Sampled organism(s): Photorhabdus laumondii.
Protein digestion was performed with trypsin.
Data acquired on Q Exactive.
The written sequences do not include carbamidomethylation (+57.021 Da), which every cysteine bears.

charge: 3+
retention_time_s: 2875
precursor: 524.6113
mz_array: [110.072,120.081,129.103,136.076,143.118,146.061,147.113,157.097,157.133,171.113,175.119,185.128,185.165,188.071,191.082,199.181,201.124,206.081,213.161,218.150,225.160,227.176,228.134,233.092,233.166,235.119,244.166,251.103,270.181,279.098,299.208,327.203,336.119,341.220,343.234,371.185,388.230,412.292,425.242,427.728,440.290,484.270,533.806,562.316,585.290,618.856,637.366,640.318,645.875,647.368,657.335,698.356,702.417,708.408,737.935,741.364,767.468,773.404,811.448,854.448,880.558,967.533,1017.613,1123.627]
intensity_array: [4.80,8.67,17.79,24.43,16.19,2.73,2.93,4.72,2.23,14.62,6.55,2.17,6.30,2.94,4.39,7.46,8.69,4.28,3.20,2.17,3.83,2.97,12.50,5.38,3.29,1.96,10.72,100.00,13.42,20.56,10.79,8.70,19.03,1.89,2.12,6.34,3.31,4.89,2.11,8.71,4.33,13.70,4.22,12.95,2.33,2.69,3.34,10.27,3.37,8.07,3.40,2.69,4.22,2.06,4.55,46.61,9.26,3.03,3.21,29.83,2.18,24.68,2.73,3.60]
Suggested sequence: DYGLGVLITDHNVR
Confidence: secure, 99%
Elemental formula: C69H110N20O22
Calculated mass: 1570.8104 Da
Mass error: +1.1 ppm
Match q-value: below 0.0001
Protein match: Lipopolysaccharide export system ATP-binding protein LptB (lptB, A0A6L9JMN5)
Observed mass: 1570.812 Da
Peak assignments: 110.07 -> imm(H); 129.10 -> internal GV-CO; 136.08 -> imm(Y); 157.10 -> internal GV; 175.12 -> y1; 185.17 -> internal VL-CO; 199.18 -> internal LI-CO; 213.16 -> internal VL; 227.18 -> internal LI; 228.13 -> internal GLG; 251.10 -> a2; 270.18 -> internal LGV; 279.10 -> b2; 327.20 -> internal GLGV; 336.12 -> b3; 371.19 -> y6 2+; 388.23 -> y3; 427.73 -> y7 2+; 484.27 -> y8 2+; 533.81 -> y9 2+; 562.32 -> y10 2+; 618.86 -> y11 2+; 640.32 -> y5; 647.37 -> y12 2+; 741.36 -> y6; 854.45 -> y7; 967.53 -> y8; 1123.63 -> y10
Apparently also in the isolation window: VALATTHLPIVDVPK, 3+, precursor 525.32. Ions: 147.11 -> y1; 171.11 -> b2; 244.17 -> y2; 343.23 -> y3; 767.47 -> y7; 880.56 -> y8; 1017.61 -> b10